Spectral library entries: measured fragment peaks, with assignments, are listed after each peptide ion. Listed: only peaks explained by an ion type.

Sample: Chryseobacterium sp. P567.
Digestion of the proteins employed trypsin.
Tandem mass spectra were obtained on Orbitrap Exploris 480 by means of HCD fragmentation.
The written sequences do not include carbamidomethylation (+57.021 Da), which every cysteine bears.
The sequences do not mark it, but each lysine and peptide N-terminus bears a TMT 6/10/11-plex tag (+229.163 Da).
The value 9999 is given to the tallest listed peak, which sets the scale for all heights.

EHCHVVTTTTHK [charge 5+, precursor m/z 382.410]
110.071/9999 [immonium H];
133.043/467 [immonium C(cam)];
175.108/868 [internal-TT-CO];
185.092/921 [internal-TT-H2O];
203.103/689 [internal-TT];
230.170/2028 [intact tag];
239.114/332 [internal-TH];
257.171/4271 [y2 2+];
265.126/566 [b4 3+];
270.102/649 [internal-HC-CO];
298.097/344 [internal-HC];
298.690/423 [y3-H2O 2+];
307.695/1831 [y3 2+];
328.656/808 [b3 2+];
349.214/373 [y4-H2O 2+];
358.219/1501 [y4 2+];
359.213/1082 [b1];
376.276/5362 [y1];
397.185/7156 [b4 2+];
408.743/1642 [y5 2+];
437.254/241 [internal-HVVT];
446.719/1833 [b5 2+];
450.262/618 [y6-H2O 2+];
459.267/2977 [y6 2+];
496.274/1869 [b2];
508.800/527 [y7 2+];
513.335/3546 [y2];
537.771/335 [b7-H2O 2+];
614.382/1506 [y3];
628.307/828 [a3];
656.302/3407 [b3];
715.430/955 [y4];
793.363/606 [b4]
Confidence: firm, 99%